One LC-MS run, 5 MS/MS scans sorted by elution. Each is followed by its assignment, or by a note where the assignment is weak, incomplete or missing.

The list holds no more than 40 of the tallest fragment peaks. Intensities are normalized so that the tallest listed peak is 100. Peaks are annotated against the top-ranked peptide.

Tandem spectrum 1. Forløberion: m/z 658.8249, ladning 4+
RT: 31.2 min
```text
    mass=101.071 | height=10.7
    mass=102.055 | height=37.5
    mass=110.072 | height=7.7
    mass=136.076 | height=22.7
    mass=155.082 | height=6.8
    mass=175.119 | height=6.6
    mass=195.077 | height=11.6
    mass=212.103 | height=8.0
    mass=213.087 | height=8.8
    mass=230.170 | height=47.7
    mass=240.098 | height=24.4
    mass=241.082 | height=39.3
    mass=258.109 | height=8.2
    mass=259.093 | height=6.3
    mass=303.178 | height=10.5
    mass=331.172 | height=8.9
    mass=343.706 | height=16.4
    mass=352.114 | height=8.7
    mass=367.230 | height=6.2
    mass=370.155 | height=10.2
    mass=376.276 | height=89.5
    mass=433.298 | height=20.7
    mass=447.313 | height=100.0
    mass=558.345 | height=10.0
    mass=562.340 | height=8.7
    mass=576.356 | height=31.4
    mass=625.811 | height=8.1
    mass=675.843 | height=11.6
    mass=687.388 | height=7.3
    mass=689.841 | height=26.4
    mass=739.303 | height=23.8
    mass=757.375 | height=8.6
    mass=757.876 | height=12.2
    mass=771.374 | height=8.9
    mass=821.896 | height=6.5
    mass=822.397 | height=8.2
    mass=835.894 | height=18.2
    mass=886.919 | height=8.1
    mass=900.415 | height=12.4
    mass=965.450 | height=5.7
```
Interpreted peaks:
mz,ion
376.276,y1
447.313,y2
576.356,y3
367.230,b1
739.303,b4
370.155,b4++
625.811,b8++
689.841,b9++
771.374,b10++
835.894,b11++
900.415,b12++
558.345,y3-H2O
687.388,y4-NH3
343.706,y4-H2O++
240.098,internal EQ-H2O
241.082,internal EE-H2O
258.109,internal EQ
259.093,internal EE
101.071,imm(Q)
102.055,imm(E)
110.072,imm(H)
136.076,imm(Y)
230.170,intact tag
Best match: [TMT6plex]-HDC[Carbamidomethyl]D[Dehydrated]LLREQYEEEQEAK[TMT6plex] - 45% or [TMT6plex]-HD[Dehydrated]C[Carbamidomethyl]DLLREQYEEEQEAK[TMT6plex] - 45%
Localization is not certain.

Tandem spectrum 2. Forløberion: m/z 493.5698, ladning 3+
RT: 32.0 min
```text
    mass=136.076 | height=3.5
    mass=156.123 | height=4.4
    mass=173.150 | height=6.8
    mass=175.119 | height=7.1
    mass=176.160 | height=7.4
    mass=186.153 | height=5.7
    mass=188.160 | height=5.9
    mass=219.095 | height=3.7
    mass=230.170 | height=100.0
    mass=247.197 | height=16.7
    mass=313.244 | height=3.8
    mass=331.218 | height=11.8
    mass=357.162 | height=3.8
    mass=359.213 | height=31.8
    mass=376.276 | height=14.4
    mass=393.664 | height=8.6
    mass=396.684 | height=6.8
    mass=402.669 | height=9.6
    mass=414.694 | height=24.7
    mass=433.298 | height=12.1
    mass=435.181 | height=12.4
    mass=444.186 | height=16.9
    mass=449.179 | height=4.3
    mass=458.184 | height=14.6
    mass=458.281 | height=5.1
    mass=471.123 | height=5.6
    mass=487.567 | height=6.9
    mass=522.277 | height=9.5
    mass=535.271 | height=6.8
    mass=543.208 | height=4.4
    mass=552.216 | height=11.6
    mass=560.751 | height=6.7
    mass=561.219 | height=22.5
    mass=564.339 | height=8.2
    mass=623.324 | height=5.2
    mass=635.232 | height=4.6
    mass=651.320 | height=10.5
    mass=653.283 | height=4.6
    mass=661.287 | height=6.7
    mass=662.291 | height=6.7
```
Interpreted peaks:
mz,ion
376.276,y1
433.298,y2
564.339,y3
414.694,y5++
560.751,y7++
359.213,b1
522.277,b2
651.320,b3
357.162,y4-H2O++
331.218,a1
623.324,a3
487.567,prec-H2O+++
136.076,imm(Y)
230.170,intact tag
Best match: [TMT6plex]-EYEPEMGK[TMT6plex] and a calcium ion in place of two protons (+37.947 Da), position not fixed by the fragments - 90%

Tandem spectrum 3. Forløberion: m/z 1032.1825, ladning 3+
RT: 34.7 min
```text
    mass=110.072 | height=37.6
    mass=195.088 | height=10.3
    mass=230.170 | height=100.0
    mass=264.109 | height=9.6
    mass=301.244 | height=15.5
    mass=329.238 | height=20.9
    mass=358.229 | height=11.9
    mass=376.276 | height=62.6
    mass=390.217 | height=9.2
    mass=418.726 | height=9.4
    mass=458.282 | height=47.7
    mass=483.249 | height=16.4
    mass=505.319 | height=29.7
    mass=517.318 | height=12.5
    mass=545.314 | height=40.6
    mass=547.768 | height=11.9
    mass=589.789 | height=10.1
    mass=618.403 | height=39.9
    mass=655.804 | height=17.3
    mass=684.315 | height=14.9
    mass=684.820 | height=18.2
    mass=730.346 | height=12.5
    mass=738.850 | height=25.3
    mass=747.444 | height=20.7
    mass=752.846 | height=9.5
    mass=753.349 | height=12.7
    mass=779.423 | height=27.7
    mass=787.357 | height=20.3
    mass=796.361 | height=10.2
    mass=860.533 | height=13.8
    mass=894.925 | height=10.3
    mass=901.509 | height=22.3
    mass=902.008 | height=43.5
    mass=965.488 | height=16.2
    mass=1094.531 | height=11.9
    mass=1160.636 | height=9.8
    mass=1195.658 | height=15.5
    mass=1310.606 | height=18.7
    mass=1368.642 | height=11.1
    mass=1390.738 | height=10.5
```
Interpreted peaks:
mz,ion
376.276,y1
505.319,y2
618.403,y3
747.444,y4
860.533,y5
1160.636,y8
1390.738,y10
329.238,b1
458.282,b2
545.314,b3
779.423,b5
390.217,b5++
418.726,b6++
965.488,b7
483.249,b7++
1094.531,b8
547.768,b8++
1310.606,b10
655.804,b10++
684.315,b11++
752.846,b12++
796.361,b13++
787.357,b13-H2O++
301.244,a1
517.318,a3
195.088,internal HG
110.072,imm(H)
230.170,intact tag
684.820,b11++ M+1
753.349,b12++ M+1
Best match: [TMT6plex]-VESPHGEETDGHSLTQ[Deamidated]EGNLELEK[TMT6plex] - 55% or [TMT6plex]-VESPHGEETDGHSLTQEGNLELEK[TMT6plex] isolated at M+1 - 20% or [TMT6plex]-VESPHGEETDGHSLTQEGN[Deamidated]LELEK[TMT6plex] - 10%
The 1 Da shift has two readings: isotope or deamidation.

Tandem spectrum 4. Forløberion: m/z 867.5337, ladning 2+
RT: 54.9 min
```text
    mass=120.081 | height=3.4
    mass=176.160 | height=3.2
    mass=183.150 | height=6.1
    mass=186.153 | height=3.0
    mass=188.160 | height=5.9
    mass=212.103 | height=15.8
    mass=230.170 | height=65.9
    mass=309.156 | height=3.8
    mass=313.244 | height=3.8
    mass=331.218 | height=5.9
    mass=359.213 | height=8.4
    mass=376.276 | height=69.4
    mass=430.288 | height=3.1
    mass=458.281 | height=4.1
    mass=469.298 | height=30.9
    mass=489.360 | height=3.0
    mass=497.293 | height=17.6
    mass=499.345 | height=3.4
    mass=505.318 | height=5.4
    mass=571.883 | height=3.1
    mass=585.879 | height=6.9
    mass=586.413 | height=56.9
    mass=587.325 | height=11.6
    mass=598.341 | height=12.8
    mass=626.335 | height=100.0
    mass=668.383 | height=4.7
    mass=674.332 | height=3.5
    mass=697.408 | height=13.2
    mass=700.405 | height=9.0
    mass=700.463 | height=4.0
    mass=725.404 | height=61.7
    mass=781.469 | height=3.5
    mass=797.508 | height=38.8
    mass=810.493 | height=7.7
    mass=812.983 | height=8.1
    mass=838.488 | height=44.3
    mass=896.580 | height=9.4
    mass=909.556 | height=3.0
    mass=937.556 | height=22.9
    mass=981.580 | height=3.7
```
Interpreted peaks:
mz,ion
376.276,y1
489.360,y2
586.413,y3
797.508,y5
896.580,y6
497.293,b3
626.335,b4
725.404,b5
838.488,b6
937.556,b7
469.298,a3
598.341,a4
697.408,a5
810.493,a6
909.556,a7
212.103,internal PN
309.156,internal PNP
230.170,intact tag
Best match: [TMT6plex]-D[Dehydrated]GLEVIVPNPIK[TMT6plex] - 90%
Share of listed intensity explained: 84% | Order not fixed by the main ion series: D1-L3, P8-N9

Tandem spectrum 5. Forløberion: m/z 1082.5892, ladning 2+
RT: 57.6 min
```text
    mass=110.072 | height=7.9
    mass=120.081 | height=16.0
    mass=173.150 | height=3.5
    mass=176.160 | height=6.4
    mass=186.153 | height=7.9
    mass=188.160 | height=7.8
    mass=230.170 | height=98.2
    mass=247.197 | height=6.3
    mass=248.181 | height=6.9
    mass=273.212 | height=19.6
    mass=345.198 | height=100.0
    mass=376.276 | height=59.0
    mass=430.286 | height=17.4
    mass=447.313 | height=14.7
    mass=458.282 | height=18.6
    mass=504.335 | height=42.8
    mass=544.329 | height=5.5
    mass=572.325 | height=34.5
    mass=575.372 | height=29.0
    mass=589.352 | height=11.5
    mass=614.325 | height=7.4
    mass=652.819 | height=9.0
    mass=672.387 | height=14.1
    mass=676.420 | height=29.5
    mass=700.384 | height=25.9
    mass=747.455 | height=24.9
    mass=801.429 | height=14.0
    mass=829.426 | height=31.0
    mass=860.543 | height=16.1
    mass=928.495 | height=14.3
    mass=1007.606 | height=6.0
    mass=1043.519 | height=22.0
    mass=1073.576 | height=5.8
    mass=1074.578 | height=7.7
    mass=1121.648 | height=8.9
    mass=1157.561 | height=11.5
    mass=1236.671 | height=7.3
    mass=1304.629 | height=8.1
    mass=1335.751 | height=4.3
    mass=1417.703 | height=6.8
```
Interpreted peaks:
mz,ion
376.276,y1
447.313,y2
504.335,y3
575.372,y4
676.420,y5
747.455,y6
860.543,y7
1007.606,y8
1121.648,y9
1236.671,y10
1335.751,y11
345.198,b1
458.282,b2
572.325,b3
700.384,b4
829.426,b5
928.495,b6
1043.519,b7
1157.561,b8
1304.629,b9
1417.703,b10
430.286,a2
544.329,a3
672.387,a4
801.429,a5
1073.576,prec-H2O++
120.081,imm(F)
230.170,intact tag
Best match: [TMT6plex]-DINQEVDNFLATAGAK[TMT6plex] - 75% or another sequence or form - 25%

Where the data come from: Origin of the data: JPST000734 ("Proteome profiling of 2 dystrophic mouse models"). Sample organism: Mus musculus. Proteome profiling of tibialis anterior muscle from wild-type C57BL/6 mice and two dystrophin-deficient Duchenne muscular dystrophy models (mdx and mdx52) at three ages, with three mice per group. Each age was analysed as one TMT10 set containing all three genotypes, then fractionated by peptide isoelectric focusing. Muscle cryosections lysed in SDS, filter-aided digestion with trypsin, TMT10plex labelling, IPG-IEF pH 3.7-4.9 peptide fractionation; nanoLC C18 with DMSO/formic acid gradient, Q Exactive data-dependent top-5 HCD. Recorded for this sample: strain: C57BL/6 background; material: tibialis anterior muscle; health: mixed: healthy and Duchenne muscular dystrophy models; time: 80 weeks of age; multiplexed genotypes: wild type, mdx, mdx52 (3 mice each); fraction: IEF fraction 34. Protease for the digest: trypsin. Fragment spectra were generated by HCD and measured on Q Exactive.